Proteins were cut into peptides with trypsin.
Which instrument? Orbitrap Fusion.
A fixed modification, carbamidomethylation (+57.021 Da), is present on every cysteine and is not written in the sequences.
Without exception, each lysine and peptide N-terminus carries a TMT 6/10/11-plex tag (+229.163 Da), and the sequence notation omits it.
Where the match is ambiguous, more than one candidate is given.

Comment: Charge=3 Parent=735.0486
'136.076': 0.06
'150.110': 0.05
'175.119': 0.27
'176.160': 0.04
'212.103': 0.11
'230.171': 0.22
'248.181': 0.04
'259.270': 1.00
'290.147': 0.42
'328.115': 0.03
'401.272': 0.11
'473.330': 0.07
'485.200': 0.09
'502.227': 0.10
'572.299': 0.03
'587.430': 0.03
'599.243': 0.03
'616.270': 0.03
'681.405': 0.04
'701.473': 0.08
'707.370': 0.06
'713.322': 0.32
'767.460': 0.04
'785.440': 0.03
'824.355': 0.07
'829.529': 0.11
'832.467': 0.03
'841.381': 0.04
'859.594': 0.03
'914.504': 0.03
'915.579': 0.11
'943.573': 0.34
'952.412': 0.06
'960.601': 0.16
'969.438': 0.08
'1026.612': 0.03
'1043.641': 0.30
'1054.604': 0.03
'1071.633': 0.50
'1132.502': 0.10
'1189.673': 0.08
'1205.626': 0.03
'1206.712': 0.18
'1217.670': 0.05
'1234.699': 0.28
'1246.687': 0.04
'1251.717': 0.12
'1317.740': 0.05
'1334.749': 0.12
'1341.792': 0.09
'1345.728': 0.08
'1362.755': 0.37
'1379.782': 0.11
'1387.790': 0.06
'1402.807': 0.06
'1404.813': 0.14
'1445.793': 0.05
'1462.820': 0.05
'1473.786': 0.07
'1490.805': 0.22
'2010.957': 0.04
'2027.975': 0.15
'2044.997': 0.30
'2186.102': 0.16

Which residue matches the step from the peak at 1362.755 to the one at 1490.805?
They sit 128.050 apart, and that matches glutamine (Q) (residue mass 128.059).

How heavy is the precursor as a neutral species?
That works out to 2202.124 Da: (m/z − 1.00728) × 3.

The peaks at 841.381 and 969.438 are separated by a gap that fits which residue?
The gap is 128.057, which matches glutamine (Q), residue mass 128.059.

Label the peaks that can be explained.
immonium Y at 136.08 | y1 at 175.12 | int. PN at 212.10 | intact tag at 230.17 | y2 at 290.15 | int. PDD at 328.12 | y4-NH3 at 485.20 | y4 at 502.23 | b1 at 587.43 | y5-NH3 at 599.24 | y5 at 616.27 | b2 at 701.47 | y6 at 713.32 | y7-NH3 at 824.36 | b3 at 829.53 | y7 at 841.38 | a4 at 915.58 | b4 at 943.57 | y8-NH3 at 952.41 | y8 at 969.44 | a5 at 1043.64 | b5-NH3 at 1054.60 | b5 at 1071.63 | y9 at 1132.50 | b6-NH3 at 1217.67 | b6 at 1234.70 | b7-NH3 at 1345.73 | b7 at 1362.76 | a8 at 1462.82 | b8-NH3 at 1473.79 | b8 at 1490.81

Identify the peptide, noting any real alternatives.
KNQNQYQQPNPDDR - 99%